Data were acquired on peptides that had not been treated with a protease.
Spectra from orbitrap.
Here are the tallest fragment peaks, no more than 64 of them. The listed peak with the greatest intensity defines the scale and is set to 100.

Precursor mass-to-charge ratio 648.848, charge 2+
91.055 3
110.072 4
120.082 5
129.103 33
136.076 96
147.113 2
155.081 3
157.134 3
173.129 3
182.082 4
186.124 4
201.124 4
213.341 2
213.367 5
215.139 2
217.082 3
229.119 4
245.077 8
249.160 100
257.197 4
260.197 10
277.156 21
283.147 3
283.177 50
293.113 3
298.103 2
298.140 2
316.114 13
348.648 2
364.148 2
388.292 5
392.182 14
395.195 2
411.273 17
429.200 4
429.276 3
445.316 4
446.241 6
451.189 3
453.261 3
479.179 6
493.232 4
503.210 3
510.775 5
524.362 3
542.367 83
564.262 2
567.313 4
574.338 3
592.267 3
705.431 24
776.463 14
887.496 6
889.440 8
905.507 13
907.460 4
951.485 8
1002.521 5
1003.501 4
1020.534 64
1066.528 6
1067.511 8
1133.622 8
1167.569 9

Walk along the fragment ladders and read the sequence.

The precursor at m/z 648.848 with charge 2+ has a neutral mass of 1295.681 Da.

y ions read from the C-terminal end; the starting point is water plus a proton (19.018):
y2 260.197: +241.179 = a gap, perhaps K + L/I
y3 388.292: +128.095 = K
y4 445.316: +57.024 = G
y5 542.367: +97.051 = P
y6 705.431: +163.064 = Y
y7 776.463: +71.032 = A
y8 905.507: +129.044 = E
y9 1020.534: +115.027 = D
y10 1133.622: +113.088 = L/I
Step from the last y ion to MH+: 163.07 = Y

Starting from a proton (1.007), the b series reads from the N-terminus:
b2 277.156: +276.149 = a gap, perhaps L/I + Y
b3 392.182: +115.026 = D
b5 592.267: +200.085 = a gap, perhaps A + E

Sequence with mass gaps: YLDEAYPGK(241.179 Da). L = Leu or Ile.

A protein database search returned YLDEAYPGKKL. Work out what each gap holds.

241.179 = KL (calculated 241.179)
Whole peptide: calculated 1295.676 Da, measured 1295.681.

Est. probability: 99%
Interpreted peaks: 136.076 -> immonium Y; 155.081 -> int. PG; 186.124 -> int. GK; 201.124 -> int. LD-CO; 217.082 -> int. DE-CO; 229.119 -> int. LD; 245.077 -> int. DE; 249.160 -> a2; 257.197 -> int. KK; 260.197 -> y2; 277.156 -> b2; 283.177 -> int. PGK; 298.103 -> int. DEA-H2O; 316.114 -> int. DEA; 364.148 -> int. EAY; 388.292 -> y3; 392.182 -> b3; 411.273 -> int. PGKK; 429.200 -> int. LDEA; 445.316 -> y4; 446.241 -> int. YPGK; 453.261 -> y8^2; 479.179 -> int. DEAY; 503.210 -> b4-H2O; 510.775 -> y9^2; 542.367 -> y5; 567.313 -> y10^2; 592.267 -> b5; 705.431 -> y6; 776.463 -> y7; 887.496 -> y8-H2O; 905.507 -> y8; 1002.521 -> y9-H2O; 1003.501 -> y9-NH3; 1020.534 -> y9; 1133.622 -> y10